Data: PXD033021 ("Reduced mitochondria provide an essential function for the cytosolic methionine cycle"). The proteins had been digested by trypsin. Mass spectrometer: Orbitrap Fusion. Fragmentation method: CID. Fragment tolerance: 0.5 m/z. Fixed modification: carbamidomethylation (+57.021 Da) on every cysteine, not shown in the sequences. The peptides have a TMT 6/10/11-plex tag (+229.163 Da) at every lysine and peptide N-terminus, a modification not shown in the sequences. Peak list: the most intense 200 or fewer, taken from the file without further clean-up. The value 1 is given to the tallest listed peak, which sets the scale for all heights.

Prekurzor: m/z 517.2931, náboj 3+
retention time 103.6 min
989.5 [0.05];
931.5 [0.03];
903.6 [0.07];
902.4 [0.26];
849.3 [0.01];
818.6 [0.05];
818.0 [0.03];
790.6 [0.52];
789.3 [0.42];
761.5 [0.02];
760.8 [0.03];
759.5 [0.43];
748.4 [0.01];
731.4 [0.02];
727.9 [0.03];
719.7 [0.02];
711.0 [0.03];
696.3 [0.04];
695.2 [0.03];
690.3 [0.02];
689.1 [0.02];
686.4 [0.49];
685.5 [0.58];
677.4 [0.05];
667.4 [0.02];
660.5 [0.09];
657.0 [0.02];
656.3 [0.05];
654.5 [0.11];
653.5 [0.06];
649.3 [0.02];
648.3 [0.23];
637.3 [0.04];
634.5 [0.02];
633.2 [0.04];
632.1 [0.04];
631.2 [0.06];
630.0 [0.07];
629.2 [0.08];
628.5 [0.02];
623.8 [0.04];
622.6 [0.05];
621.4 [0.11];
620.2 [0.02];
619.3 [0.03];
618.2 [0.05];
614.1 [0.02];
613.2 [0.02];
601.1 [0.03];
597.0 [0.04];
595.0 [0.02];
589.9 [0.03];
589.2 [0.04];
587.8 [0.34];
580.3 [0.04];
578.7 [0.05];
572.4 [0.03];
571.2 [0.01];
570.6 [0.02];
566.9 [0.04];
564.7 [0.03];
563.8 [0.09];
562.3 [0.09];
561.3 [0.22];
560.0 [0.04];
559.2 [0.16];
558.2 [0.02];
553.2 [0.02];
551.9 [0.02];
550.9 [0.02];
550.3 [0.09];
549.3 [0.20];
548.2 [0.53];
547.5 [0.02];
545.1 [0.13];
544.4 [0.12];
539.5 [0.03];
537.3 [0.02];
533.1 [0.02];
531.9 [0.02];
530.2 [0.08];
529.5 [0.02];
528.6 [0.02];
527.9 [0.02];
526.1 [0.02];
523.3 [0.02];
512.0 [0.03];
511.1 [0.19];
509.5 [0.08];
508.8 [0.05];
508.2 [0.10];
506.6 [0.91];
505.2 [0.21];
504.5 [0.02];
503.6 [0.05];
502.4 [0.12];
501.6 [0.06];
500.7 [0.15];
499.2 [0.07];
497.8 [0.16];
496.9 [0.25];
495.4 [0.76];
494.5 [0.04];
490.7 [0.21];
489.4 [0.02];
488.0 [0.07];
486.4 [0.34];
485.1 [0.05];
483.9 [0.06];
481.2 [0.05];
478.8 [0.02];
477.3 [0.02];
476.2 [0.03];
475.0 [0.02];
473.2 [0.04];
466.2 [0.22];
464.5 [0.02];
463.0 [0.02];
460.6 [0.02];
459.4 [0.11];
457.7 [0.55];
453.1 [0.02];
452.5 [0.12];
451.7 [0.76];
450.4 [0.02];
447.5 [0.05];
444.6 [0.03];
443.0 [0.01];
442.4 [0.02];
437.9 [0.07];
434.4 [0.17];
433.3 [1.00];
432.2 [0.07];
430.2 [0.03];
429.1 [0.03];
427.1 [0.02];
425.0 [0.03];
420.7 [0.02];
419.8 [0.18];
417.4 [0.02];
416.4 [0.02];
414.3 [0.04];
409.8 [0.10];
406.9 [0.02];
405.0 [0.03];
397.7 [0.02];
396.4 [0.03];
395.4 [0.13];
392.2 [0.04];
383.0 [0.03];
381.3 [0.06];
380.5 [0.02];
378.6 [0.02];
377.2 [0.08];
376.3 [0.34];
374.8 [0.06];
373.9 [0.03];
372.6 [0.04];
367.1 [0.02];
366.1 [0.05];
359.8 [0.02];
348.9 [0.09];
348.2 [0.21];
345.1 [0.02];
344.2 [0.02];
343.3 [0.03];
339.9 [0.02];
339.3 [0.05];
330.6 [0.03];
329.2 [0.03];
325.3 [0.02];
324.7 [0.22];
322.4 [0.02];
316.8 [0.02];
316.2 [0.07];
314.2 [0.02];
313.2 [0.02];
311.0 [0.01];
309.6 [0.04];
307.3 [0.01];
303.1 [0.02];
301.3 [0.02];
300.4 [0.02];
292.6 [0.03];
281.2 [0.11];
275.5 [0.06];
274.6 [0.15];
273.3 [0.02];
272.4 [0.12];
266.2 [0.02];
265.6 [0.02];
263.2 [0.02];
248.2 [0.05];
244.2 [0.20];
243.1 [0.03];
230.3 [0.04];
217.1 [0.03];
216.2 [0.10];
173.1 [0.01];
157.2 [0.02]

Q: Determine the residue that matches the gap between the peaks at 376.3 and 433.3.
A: The spacing comes out at 57.0. That corresponds to glycine (G), residue mass 57.0.

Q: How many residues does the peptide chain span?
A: Residue count: 10.

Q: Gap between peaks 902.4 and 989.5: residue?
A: The gap equals 87.1 and corresponds to serine (S), which has a residue mass of 87.0.

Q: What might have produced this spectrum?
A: DMLAEISQGK
Match probability: 99%
Also possible: nothing close

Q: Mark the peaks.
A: y2 = 433.3, b7^2 = 495.4, b6^2 = 451.7, b5 = 789.3, y1 = 376.3, b9^2 = 587.8, b7-H2O^2 = 486.4, b6 = 902.4, y4 = 648.3, y3 = 561.3, y4^2 = 324.7, y2 iso1 = 434.4, b8^2 = 559.2, b5^2 = 395.4, y3^2 = 281.2, y3 iso1 = 562.3, b4 = 660.5, y1 iso1 = 377.2, b6 iso1 = 903.6, b7 = 989.5, b3 = 589.2, b2 = 476.2, b1 = 345.1, y4 iso1 = 649.3

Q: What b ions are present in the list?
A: b1, b2, b3, b4, b5, b6, b7, b8 and b9.